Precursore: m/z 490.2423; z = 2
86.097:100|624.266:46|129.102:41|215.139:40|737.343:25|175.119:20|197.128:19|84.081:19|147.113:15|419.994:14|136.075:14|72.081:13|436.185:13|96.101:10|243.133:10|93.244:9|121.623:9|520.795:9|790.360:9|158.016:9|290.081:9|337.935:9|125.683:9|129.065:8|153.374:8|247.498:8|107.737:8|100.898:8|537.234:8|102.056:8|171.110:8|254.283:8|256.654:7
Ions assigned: y1+ 147.113 | y3+ 436.185 | y4+ 537.234 | y5+ 624.266 | y6+ 737.343 | b2+ 243.133 | y1-H2O+ 129.102 | a1+ 102.056 | a2+ 215.139 | int(C(cam)E) 290.081 | imm(K-NH3) 84.081 | imm(L/I) 86.097
Interpretation: EIISTC(cam)EK
Conf.: 99%
Lower-ranked matches: -
Formula: C40H70N10O16S | Monoisotopic mass: 978.4692 Da | Error: +0.9 ppm | Share of listed intensity explained: 60% | Bonds covered: 5 of 7 | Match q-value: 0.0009 | Precursor neutral mass: 978.470 Da | Order not shown by the fragments: E1-I2, C6-E7

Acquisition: The sample material stems from Aspergillus brasiliensis CBS 101740. Sample details: strain: CBS 101740; material: conidia; treatment: pulsed light; dose: 1.24 J/cm2. Enzyme: trypsin. Spectra from Q Exactive HF.